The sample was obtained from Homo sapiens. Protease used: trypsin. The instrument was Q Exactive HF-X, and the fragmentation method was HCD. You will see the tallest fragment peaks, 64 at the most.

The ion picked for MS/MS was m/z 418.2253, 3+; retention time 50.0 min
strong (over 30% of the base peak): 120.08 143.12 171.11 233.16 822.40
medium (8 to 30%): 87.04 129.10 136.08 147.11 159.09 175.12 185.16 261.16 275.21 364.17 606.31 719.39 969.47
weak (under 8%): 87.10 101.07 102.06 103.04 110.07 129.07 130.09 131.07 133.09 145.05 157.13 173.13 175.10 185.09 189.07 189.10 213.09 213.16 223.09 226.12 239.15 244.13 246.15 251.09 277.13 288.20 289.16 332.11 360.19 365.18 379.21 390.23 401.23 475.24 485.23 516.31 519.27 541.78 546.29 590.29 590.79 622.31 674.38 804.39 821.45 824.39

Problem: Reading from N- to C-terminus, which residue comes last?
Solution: K (lysine).

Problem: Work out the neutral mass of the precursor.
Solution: 1251.654 Da. Working: subtract the proton mass 1.00728 from the m/z, then multiply by 3.

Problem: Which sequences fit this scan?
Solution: AVLFCLSEDKK, probability 99%

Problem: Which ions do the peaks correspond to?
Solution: 102.06: imm(E) | 120.08: imm(F) | 129.10: y(1)-H2O | 130.09: y(1)-NH3 | 143.12: a(2) | 147.11: y(1) | 171.11: b(2) | 185.16: internal VL-CO | 213.16: internal VL | 223.09: internal FC-CO | 233.16: internal LF-CO | 244.13: internal DK | 251.09: internal FC | 261.16: internal LF | 275.21: y(2) | 332.11: internal SED | 364.17: internal LFC | 390.23: y(3) | 485.23: y(8)++ | 519.27: y(4) | 541.78: y(9)++ | 606.31: y(5) | 719.39: y(6) | 804.39: y(7)-H2O | 822.40: y(7) | 969.47: y(8)

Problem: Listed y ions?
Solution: y1, y2, y3, y4, y5, y6, y7, y8 and y9.

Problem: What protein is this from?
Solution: Cofilin-1 (CFL1, P23528), residues 35 to 45.

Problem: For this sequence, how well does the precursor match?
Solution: Expected m/z 418.2250; deviation +0.6 ppm.